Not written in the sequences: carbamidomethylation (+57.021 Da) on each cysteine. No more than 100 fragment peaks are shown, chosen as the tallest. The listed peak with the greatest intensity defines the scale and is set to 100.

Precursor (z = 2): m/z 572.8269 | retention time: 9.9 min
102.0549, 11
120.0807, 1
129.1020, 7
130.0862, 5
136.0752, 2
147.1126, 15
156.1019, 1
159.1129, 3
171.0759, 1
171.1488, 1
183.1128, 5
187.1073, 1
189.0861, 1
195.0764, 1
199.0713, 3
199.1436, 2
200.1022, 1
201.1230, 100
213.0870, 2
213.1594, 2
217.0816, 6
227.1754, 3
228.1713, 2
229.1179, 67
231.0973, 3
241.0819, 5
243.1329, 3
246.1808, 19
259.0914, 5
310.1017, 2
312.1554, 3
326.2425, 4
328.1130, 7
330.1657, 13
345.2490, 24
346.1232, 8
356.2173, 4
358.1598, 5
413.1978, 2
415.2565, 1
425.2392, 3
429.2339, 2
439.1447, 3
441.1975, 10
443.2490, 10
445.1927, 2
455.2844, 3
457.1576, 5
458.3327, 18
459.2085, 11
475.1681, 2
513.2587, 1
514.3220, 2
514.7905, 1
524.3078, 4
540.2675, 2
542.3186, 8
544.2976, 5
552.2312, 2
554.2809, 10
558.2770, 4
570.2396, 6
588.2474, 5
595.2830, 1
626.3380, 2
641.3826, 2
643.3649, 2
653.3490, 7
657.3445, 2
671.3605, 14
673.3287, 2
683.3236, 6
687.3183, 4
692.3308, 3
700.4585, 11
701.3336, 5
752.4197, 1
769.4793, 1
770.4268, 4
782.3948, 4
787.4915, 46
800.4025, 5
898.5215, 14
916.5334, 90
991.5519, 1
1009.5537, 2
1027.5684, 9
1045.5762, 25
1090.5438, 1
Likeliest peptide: VEESELLVVK (confident, 99%)
PTMs: none | Elemental formula: C51H89N11O18 | Monoisotopic mass: 1143.6387 Da | Matched intensity: 79% | Bonds covered: 8 of 9 | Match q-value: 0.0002 | Order taken from the database: E5-L6
Annotation: 147.11 (y1), 246.18 (y2), 345.25 (y3), 458.33 (y4), 700.46 (y6), 787.49 (y7), 916.53 (y8), 1045.58 (y9), 229.12 (b2), 358.16 (b3), 445.19 (b4), 687.32 (b6), 800.40 (b7), 129.10 (y1-18), 130.09 (y1-17), 228.17 (y2-18), 769.48 (y7-18), 898.52 (y8-18), 1027.57 (y9-18), 782.39 (b7-18), 201.12 (a2), 330.17 (a3), 171.15 (internal-VV-28), 189.09 (internal-ES-28), 199.07 (internal-ES-18), 199.14 (internal-VV), 213.16 (internal-LV), 217.08 (internal-ES), 227.18 (internal-LL), 231.10 (internal-EE-28), 241.08 (internal-EE-18), 243.13 (internal-EL), 259.09 (internal-EE), 326.24 (internal-LLV), 328.11 (internal-EES-18), 346.12 (internal-EES), 356.22 (internal-ELL), 443.25 (internal-SELL), 455.28 (internal-ELLV), 459.21 (internal-ESEL), 475.17 (internal-EESE), 102.05 (imm E)

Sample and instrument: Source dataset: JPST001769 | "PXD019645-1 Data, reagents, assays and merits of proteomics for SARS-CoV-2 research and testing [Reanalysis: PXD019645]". Enzyme used for proteolysis: trypsin. The instrument was Orbitrap Fusion Lumos.